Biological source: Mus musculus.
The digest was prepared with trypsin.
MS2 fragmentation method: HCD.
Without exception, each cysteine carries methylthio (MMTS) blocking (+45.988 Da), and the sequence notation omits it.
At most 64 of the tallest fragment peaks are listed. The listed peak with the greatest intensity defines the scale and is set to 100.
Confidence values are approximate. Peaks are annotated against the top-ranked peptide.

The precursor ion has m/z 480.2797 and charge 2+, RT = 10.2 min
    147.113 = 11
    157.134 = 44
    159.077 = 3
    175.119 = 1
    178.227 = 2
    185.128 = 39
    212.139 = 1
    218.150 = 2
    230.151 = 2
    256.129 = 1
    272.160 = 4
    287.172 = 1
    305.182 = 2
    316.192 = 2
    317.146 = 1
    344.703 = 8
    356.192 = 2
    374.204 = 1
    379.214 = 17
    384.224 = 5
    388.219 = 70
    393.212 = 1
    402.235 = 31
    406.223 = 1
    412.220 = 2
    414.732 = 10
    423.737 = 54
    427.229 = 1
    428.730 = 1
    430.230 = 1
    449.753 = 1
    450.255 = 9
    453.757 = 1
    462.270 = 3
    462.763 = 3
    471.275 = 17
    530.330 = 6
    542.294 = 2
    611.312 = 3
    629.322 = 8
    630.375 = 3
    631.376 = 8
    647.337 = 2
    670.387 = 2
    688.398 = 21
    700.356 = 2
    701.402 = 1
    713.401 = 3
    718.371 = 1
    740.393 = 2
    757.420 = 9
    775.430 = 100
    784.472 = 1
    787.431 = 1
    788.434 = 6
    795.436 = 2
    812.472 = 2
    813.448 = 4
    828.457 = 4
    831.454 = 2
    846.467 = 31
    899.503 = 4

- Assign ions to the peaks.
  147.113 -> y1; 157.134 -> a2; 159.077 -> int. AS; 185.128 -> b2; 212.139 -> int. TK-H2O; 218.150 -> y2; 230.151 -> int. TK; 256.129 -> int. PSA; 272.160 -> b3; 287.172 -> y3-H2O; 305.182 -> y3; 316.192 -> y6^2; 317.146 -> int. ASGT; 344.703 -> y7^2; 374.204 -> int. SGTK; 379.214 -> y8-H2O^2; 384.224 -> y4-H2O; 388.219 -> y8^2; 402.235 -> y4; 412.220 -> b5-H2O; 414.732 -> y9-H2O^2; 423.737 -> y9^2; 430.230 -> b5; 471.275 -> prec-H2O^2; 530.330 -> y5; 631.376 -> y6; 670.387 -> y7-H2O; 688.398 -> y7; 757.420 -> y8-H2O; 775.430 -> y8; 795.436 -> b9-H2O; 813.448 -> b9; 828.457 -> y9-H2O; 846.467 -> y9

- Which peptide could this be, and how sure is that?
  LASGTKPSAK
Probability: 0.99